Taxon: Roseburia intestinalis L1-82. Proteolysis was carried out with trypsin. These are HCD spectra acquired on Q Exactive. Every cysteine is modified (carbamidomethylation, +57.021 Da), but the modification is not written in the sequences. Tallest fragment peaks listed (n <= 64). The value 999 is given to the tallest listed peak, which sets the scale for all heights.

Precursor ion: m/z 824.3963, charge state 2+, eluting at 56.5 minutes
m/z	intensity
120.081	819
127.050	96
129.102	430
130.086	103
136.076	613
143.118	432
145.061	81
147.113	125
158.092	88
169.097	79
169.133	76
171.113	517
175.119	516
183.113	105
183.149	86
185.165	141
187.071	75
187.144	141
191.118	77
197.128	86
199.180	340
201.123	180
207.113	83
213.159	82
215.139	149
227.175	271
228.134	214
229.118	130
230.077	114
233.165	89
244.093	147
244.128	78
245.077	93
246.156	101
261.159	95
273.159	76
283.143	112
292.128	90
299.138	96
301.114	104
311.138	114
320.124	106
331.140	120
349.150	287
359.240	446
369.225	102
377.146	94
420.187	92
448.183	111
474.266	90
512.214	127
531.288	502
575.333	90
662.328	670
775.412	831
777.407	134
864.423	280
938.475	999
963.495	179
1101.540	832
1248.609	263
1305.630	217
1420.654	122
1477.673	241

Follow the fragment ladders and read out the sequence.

Since the precursor at m/z 824.3963 has charge 2+, its neutral mass is 1646.778 Da.

y ladder from the C-terminus, baseline water + proton = 19.018:
y1 175.119: +156.101 = R
y2 246.156: +71.037 = A
y3 359.240: +113.084 = L/I
y4 474.266: +115.026 = D
y5 531.288: +57.022 = G
y6 662.328: +131.040 = M
y7 775.412: +113.084 = L/I
y8 938.475: +163.063 = Y
y9 1101.540: +163.065 = Y
y10 1248.609: +147.069 = F
y11 1305.630: +57.021 = G
y12 1420.654: +115.024 = tentatively D
y13 1477.673: +57.019 = G
From the last y ion to the intact peptide (MH+): 170.11 = a mass that would fit A + V, or G + L/I

Take a proton (1.007) as the start and read the b series from the N-terminus:
b2 171.113: +170.106 = a mass that would fit A + V, or G + L/I
b3 228.134: +57.021 = G

Together the steps give <170.106>G<115.024>GFYYLMGDLAR, with each open stretch written as its mass. Each L may be isoleucine.

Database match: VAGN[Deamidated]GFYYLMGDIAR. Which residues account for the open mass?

Gap 170.106 -> VA (170.106)
Gap 115.024 -> N[Deamidated] (115.027)
The whole peptide comes to 1646.776 Da, against 1646.778 measured.

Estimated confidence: 0.99
Labelled peaks: y8 938.475 | y9 1101.540 | y7 775.412 | imm F 120.081 | y6 662.328 | imm Y 136.076 | b2 171.113 | y1 175.119 | y5 531.288 | y3 359.240 | a2 143.118 | y10 1248.609 | y13 1477.673 | y11 1305.630 | b3 228.134 | int(DI-CO) 201.123 | int(AGN[Deamidated]) 244.093 | int(DI) 229.118 | y12 1420.654 | int(GN[Deamidated]G) 230.077 | int(FY) 311.138 | int(FY-CO) 283.143 | int(N[Deamidated]GF) 320.124 | int(AGN[Deamidated]G) 301.114 | y2 246.156 | int(GN[Deamidated]GF) 377.146 | y4 474.266 | y1-NH3 158.092